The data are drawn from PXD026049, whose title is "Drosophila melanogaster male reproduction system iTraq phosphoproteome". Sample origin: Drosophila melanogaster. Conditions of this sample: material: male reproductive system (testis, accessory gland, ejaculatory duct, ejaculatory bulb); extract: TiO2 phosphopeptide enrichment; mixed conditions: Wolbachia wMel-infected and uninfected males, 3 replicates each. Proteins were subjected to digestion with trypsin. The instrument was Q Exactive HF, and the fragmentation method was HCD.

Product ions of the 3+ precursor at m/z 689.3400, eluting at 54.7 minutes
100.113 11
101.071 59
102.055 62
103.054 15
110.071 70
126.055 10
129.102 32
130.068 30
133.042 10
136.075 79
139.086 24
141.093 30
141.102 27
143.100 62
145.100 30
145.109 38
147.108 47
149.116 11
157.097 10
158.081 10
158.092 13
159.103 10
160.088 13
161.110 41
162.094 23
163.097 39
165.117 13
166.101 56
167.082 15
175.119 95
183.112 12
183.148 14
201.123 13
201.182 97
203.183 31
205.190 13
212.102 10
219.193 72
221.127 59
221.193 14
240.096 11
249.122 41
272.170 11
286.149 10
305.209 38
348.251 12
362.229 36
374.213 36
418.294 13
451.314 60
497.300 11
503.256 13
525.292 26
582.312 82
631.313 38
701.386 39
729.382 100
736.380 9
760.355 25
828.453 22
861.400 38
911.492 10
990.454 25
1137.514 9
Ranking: {"[+304.2054]-GYGFVTFETEQEAQR": "99%"}
Modifications: an iTRAQ 8-plex tag on the N-terminus
Intensity explained: 43%
Bond coverage: 13 of 14
Protein match: Protein boule (bol, Q24207)
Protein positions: 74-88
Neutral mass: 2064.998 Da
Order taken from the database: A13-Q14
Fragment ions: 175.119 (y1+); 374.213 (y3+); 503.256 (y4+); 631.313 (y5+); 760.355 (y6+); 861.400 (y7+); 990.454 (y8+); 1137.514 (y9+); 362.229 (b1+); 525.292 (b2+); 582.312 (b3+); 729.382 (b4+); 828.453 (b5+); 158.092 (y1-NH3+); 286.149 (y2-NH3+); 911.492 (b6-H2O+); 497.300 (a2+); 701.386 (a4+); 101.071 (immonium Q); 102.055 (immonium E); 136.075 (immonium Y); 305.209 (intact tag)